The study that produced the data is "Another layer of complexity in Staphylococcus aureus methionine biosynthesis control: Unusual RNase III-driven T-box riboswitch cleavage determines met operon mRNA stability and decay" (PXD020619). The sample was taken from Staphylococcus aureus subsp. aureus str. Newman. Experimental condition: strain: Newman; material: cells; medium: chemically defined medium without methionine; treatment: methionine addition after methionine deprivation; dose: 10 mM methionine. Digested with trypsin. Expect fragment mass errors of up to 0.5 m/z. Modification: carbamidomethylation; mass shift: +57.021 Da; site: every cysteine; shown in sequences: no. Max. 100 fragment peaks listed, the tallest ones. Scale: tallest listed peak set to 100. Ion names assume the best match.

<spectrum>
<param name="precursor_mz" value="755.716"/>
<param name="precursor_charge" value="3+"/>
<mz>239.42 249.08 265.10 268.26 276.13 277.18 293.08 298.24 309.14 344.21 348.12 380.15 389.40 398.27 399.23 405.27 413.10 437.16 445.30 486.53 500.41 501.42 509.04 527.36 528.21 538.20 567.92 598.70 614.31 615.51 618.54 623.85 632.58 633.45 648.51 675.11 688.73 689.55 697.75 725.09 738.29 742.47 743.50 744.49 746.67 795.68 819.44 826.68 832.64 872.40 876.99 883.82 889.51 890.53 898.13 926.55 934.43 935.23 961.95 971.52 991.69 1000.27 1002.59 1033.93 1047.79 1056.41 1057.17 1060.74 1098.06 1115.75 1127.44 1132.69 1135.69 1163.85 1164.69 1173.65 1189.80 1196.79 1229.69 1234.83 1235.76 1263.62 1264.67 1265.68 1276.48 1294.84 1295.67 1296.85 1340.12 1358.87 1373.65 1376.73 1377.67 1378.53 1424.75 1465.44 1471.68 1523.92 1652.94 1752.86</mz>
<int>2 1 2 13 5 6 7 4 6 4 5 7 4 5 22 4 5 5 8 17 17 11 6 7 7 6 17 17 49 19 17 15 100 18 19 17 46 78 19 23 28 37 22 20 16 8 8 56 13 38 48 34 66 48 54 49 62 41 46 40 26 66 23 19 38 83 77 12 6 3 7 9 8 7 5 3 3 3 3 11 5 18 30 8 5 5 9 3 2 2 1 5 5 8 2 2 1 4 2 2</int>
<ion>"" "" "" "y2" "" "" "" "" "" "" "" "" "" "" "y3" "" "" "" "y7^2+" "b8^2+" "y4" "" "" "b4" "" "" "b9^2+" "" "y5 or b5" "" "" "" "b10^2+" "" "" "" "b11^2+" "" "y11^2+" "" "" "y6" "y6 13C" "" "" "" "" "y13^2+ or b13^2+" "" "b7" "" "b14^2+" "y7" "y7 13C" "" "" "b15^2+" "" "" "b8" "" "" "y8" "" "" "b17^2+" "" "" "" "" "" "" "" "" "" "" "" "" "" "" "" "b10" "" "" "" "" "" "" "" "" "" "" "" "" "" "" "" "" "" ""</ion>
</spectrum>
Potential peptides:
- R(+10.01)FNVSEEVYEIFQNTMLK(+8.01), 0.99
Chemical formula: C89[13C]12H155N19[15N]6O31S; Calculated monoisotopic mass: 2264.1266 Da; Share of listed intensity explained: 44%; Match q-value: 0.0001